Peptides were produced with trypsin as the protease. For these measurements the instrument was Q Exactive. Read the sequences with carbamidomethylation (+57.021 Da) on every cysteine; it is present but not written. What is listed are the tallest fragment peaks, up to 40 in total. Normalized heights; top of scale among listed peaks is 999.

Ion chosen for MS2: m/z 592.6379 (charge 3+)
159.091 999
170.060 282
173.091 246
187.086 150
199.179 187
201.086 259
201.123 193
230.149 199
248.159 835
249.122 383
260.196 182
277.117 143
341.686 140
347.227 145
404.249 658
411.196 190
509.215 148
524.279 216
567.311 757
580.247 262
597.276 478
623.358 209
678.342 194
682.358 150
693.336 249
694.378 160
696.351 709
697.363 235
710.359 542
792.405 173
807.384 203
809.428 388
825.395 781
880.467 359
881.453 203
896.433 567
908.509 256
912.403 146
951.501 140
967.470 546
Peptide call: WTTHALVAAEEYGVTK (0.99)
PTMs: none
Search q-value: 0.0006
Measured neutral mass: 1774.892 Da
Explained peaks: 159.091 W immonium; 173.091 internal AE-CO; 201.086 internal AE; 201.123 internal VT; 230.149 y2-H2O; 248.159 y2; 347.227 y3; 404.249 y4; 411.196 internal TTHA; 567.311 y5; 597.276 b5; 678.342 y6-H2O; 696.351 y6; 710.359 b6; 807.384 y7-H2O; 809.428 b7; 825.395 y7; 880.467 b8; 896.433 y8; 951.501 b9; 967.470 y9